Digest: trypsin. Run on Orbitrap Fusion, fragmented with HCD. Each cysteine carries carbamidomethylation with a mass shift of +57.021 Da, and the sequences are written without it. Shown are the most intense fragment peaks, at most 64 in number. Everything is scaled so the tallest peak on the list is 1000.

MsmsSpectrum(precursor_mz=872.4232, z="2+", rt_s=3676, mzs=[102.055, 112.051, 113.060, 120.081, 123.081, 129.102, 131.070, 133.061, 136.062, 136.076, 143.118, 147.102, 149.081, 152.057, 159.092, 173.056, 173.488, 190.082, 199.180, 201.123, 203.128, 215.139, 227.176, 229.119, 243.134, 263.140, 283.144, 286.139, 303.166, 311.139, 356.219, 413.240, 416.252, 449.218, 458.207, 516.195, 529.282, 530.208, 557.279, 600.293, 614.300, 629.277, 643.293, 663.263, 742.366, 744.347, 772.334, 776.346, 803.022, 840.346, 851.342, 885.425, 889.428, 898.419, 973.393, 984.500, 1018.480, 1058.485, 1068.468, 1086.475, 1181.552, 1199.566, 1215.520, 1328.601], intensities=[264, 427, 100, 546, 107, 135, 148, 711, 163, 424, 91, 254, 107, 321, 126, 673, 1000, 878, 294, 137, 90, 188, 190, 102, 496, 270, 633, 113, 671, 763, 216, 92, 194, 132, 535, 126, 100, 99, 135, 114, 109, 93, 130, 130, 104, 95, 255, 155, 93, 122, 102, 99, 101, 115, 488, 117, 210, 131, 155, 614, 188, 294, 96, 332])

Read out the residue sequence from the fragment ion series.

For the precursor at m/z 872.4232 in charge state 2+, the neutral mass is 1742.832 Da.

The y ladder begins at 19.018 (water plus a proton) and is read from the C-terminus:
y1 133.061: +114.043 = N
y2 190.082: +57.021 = G
y3 303.166: +113.084 = L/I
y4 416.252: +113.086 = L/I
Step from the last y ion to MH+: 1327.59 = an unassigned stretch

b ladder, starting at 1.007 for a proton, read from the N-terminus:
b2 311.139: +310.132 = a gap, perhaps F + Y
b3 458.207: +147.068 = F
b4 557.279: +99.072 = V
b5 614.300: +57.021 = G
b(n) 973.393: +359.093 = an unassigned stretch
b(n) 1086.475: +113.082 = L/I
b(n) 1199.566: +113.091 = L/I
b(n) 1328.601: +129.035 = E

So far the sequence reads {310.132}FVG{359.093}LLELLGN, with masses in place of the unread parts. Each L may be isoleucine.

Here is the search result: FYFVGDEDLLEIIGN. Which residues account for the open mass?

310.132: FY, 310.132 by calculation
359.093: DED, 359.096 by calculation
Peptide mass: 1742.840 Da (calculated).

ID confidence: 90%
Explained peaks:
102.055,imm. E
120.081,imm. F
133.061,y1+
136.076,imm. Y
173.056,y2-NH3+
190.082,y2+
199.180,int LL-CO
201.123,int DL-CO
215.139,int LE-CO
227.176,int LL
229.119,int DL
243.134,int LE
283.144,a2+
286.139,y3-NH3+
303.166,y3+
311.139,b2+
356.219,int LLE
413.240,int EIIG
416.252,y4+
458.207,b3+
529.282,a4+
557.279,b4+
614.300,b5+
973.393,b8+
1058.485,a9+
1068.468,b9-H2O+
1086.475,b9+
1181.552,b10-H2O+
1199.566,b10+
1328.601,b11+